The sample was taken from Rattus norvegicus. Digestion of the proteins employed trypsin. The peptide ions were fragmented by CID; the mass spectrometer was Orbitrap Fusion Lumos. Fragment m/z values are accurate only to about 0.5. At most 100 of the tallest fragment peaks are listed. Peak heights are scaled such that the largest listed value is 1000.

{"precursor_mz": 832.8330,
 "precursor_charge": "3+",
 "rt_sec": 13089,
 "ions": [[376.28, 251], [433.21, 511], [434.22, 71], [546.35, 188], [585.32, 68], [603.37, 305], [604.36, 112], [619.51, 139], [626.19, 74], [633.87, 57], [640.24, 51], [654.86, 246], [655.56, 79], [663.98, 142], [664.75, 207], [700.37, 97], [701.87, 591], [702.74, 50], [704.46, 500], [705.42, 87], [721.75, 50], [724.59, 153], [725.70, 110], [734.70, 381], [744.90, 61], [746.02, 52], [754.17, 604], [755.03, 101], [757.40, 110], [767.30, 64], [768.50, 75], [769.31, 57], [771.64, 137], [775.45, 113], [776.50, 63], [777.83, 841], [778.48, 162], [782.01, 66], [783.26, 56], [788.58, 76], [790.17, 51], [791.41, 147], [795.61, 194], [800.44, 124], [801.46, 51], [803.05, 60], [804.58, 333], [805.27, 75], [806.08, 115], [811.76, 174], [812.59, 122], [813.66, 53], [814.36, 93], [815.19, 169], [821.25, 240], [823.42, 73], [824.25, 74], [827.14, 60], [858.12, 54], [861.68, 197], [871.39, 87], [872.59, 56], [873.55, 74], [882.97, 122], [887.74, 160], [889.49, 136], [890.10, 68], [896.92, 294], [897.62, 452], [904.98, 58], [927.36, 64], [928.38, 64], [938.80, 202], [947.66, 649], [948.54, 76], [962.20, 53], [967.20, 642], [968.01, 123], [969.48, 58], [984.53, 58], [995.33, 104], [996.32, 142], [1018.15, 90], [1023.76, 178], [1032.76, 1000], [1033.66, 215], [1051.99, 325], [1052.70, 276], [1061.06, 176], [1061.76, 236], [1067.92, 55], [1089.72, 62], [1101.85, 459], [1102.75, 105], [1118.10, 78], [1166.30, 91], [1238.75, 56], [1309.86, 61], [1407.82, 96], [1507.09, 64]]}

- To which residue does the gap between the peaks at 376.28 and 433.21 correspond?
  Difference 56.93, in line with glycine (G) (residue mass 57.02).

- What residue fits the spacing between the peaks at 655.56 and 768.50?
  Gap of 112.94 observed, consistent with residue mass 113.08 for leucine or isoleucine (L/I).

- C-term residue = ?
  That is lysine (K).

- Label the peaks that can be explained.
  376.28 y1 | 433.21 y2 | 546.35 y3 | 603.37 y4 | 704.46 y5 | 775.45 y6 | 889.49 y8 | 1089.72 y10 | 655.56 b5 | 768.50 b6 | 619.51 b10(2+) | 654.86 b11(2+) | 1407.82 b12 | 754.17 b13(2+) | 804.58 b14(2+) | 861.68 b16(2+) | 896.92 b17(2+) | 947.66 b18(2+) | 1032.76 b20(2+) | 1061.06 b21(2+) | 757.40 y6-H2O | 795.61 b14-H2O(2+) | 938.80 b18-H2O(2+) | 967.20 b19-H2O(2+) | 1023.76 b20-H2O(2+) | 434.22 y2 13C | 604.36 y4 13C | 705.42 y5 13C | 776.50 y6 13C

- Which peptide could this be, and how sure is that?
  (+229.16)-LAAGLLQNQVAVVTGGATGIGK(+229.16) (confidence 99%)

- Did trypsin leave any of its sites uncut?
  None present.